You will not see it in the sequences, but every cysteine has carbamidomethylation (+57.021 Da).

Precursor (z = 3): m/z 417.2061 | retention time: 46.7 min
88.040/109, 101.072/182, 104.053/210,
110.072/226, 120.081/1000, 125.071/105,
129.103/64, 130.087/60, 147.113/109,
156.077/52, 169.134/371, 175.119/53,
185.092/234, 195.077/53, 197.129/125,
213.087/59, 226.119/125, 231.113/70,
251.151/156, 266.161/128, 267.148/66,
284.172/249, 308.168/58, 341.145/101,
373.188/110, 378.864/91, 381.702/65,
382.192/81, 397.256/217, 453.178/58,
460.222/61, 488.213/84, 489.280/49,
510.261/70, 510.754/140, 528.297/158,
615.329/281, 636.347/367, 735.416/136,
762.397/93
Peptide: DPQFFSMLHK [0.99]
Mods: none
Calculated mass: 1248.5961 Da
Error: +0.3 ppm
Matched intensity: 77%
Source protein: RNA polymerase factor sigma-70 (GPY51_12440, A0A6L9JP63)
Location: 10-19
Neutral mass: 1248.596 Da
Order taken from the database: none
Fragment matches: Imm-F (120.08), y5 (615.33), y2 (284.17), a2 (185.09), Imm-H (110.07), y3 (397.26), Imm-M (104.05), Imm-Q (101.07), y4 (528.30), LH internal (251.15), y8-NH3 2+ (510.75), y2-H2O (266.16), PQ internal (226.12), y6-NH3 2+ (373.19), a1 (88.04), y1 (147.11), b3 (341.15), y6 (762.40), y9 3+ (378.86), b4 (488.21), MLH internal (382.19), y8-H2O 2+ (510.26), y2-NH3 (267.15), y6 2+ (381.70), y1-H2O (129.10), a4 (460.22), y1-NH3 (130.09), b2 (213.09), y5 2+ (308.17), b2-H2O (195.08)

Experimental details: The biological material was derived from Photorhabdus laumondii. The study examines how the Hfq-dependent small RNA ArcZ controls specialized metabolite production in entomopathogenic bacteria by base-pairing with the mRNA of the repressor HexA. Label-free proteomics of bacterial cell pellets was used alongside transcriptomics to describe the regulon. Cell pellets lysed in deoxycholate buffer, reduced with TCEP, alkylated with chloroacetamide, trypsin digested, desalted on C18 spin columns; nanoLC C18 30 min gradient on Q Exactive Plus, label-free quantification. Cleaved with trypsin.